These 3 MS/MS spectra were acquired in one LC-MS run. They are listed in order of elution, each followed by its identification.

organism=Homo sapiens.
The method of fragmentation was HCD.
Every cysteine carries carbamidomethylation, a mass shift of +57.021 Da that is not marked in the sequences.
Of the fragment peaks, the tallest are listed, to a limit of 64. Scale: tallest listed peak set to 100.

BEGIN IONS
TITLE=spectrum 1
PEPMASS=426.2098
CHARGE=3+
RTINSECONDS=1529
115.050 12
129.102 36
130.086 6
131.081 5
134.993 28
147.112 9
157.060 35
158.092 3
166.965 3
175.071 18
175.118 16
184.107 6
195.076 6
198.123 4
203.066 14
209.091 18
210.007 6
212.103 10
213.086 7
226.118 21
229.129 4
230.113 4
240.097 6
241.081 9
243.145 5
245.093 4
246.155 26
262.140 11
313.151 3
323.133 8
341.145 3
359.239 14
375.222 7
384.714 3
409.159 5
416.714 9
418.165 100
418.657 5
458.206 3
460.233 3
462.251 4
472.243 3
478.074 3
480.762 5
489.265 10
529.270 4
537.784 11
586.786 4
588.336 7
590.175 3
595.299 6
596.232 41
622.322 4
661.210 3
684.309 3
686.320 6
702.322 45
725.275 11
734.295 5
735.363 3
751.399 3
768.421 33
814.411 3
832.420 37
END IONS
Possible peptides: {"SDNKPM[Oxidation]VNLDK": "99%"}
Peak identities: 129.102 -> y1-H2O | 130.086 -> y1-NH3 | 147.112 -> y1 | 175.071 -> a2 | 203.066 -> b2 | 262.140 -> y2 | 375.222 -> y3 | 384.714 -> y7-CH4SO 2+ | 416.714 -> y7 2+ | 458.206 -> internal PM[Oxidation]VN | 472.243 -> y4-NH3 | 480.762 -> y8 2+ | 489.265 -> y4 | 529.270 -> y9-NH3 2+ | 537.784 -> y9 2+ | 586.786 -> y10-NH3 2+ | 588.336 -> y5 | 595.299 -> y10 2+ | 686.320 -> internal PM[Oxidation]VNLD | 735.363 -> y6 | 768.421 -> y7-CH4SO | 814.411 -> y7-H2O | 832.420 -> y7

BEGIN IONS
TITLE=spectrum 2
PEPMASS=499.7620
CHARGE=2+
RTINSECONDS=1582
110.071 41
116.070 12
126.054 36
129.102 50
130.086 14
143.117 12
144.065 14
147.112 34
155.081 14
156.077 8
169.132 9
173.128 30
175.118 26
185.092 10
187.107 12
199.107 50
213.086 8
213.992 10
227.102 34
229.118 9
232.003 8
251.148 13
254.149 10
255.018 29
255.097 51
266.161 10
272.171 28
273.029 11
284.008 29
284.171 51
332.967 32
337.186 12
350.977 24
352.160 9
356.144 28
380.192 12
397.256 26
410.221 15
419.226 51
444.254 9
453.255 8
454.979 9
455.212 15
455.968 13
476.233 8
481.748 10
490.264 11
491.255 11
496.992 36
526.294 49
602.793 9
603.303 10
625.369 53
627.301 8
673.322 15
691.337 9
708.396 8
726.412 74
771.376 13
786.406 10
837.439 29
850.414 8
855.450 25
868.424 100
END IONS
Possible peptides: {"[Acetyl]-TETVELHK": "99%"}
Peak identities: 110.071 -> imm. H | 116.070 -> a1 | 129.102 -> y1-H2O | 130.086 -> y1-NH3 | 144.065 -> b1 | 147.112 -> y1 | 229.118 -> internal VE | 251.148 -> internal LH | 255.097 -> b2-H2O | 266.161 -> y2-H2O | 284.171 -> y2 | 356.144 -> b3-H2O | 380.192 -> internal ELH | 397.256 -> y3 | 419.226 -> y7-H2O 2+ | 455.212 -> b4-H2O | 526.294 -> y4 | 625.369 -> y5 | 708.396 -> y6-H2O | 726.412 -> y6 | 837.439 -> y7-H2O | 855.450 -> y7

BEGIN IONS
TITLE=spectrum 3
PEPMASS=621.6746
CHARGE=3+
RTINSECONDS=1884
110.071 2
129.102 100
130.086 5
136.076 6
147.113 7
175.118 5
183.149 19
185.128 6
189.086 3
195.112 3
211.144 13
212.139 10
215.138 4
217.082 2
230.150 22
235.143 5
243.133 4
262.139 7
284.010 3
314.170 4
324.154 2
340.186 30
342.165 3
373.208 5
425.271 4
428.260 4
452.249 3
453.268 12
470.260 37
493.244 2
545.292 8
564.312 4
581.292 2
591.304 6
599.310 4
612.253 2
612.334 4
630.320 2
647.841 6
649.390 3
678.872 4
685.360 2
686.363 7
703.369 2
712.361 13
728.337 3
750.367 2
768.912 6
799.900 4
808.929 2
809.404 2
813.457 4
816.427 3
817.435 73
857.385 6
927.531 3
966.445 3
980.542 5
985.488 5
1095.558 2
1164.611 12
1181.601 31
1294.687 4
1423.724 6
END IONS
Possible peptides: {"TKPIELPVKEEEPPEK": "99%"}
Peak identities: 129.102 -> y1-H2O | 130.086 -> y1-NH3 | 147.113 -> y1 | 183.149 -> internal PI-CO | 195.112 -> internal PP | 211.144 -> internal PI | 212.139 -> b2-H2O | 215.138 -> internal IE-CO | 230.150 -> b2 | 243.133 -> internal IE | 324.154 -> internal EPP | 340.186 -> internal PIE | 373.208 -> y3 | 452.249 -> y4-H2O | 453.268 -> internal PIEL | 470.260 -> y4 | 493.244 -> y8 2+ | 545.292 -> y14 3+ | 581.292 -> y5-H2O | 591.304 -> y10 2+ | 599.310 -> y5 | 647.841 -> y11 2+ | 649.390 -> internal PIELPV | 703.369 -> y12-H2O 2+ | 712.361 -> y12 2+ | 728.337 -> y6 | 768.912 -> y13 2+ | 808.929 -> y14-NH3 2+ | 817.435 -> y14 2+ | 857.385 -> y7 | 985.488 -> y8 | 1181.601 -> y10 | 1294.687 -> y11 | 1423.724 -> y12